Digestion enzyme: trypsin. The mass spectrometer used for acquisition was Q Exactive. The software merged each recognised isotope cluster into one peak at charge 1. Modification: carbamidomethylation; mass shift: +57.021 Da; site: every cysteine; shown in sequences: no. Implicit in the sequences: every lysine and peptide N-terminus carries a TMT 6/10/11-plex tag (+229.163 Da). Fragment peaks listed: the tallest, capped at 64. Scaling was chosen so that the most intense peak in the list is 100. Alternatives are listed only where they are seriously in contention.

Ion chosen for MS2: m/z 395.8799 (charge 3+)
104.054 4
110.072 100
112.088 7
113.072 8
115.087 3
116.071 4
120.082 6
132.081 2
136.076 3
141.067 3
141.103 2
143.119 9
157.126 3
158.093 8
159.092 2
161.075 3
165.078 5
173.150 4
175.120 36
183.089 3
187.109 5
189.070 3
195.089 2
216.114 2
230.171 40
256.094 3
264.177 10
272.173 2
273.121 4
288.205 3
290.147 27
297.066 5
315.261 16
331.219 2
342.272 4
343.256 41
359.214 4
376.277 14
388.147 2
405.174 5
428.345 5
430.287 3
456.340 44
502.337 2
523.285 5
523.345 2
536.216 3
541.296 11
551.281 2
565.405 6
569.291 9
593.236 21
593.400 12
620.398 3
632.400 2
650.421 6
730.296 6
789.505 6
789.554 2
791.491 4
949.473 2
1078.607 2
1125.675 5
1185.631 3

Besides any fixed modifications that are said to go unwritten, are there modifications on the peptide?
None.

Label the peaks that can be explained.
y1 +R at 175.120, y2 +D at 290.147, y3 +D at 405.174, y4 +M at 536.216, y5 +G at 593.236, y6 +H at 730.296, b1 +I at 343.256, b2 +L at 456.340, b3 +H at 593.400, b4 +G at 650.421, y1-17 at 158.093, y2-17 at 273.121, y3-17 at 388.147, a1 at 315.261, a2 at 428.345, a3 at 565.405, precursor at 1185.631, internal GM-28 at 161.075, internal GM at 189.070, internal HG at 195.089, imm M at 104.054, imm H at 110.072, imm R-17 at 112.088, tag ion at 230.171

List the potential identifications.
ILHGMDDR
Chance of being right: 0.99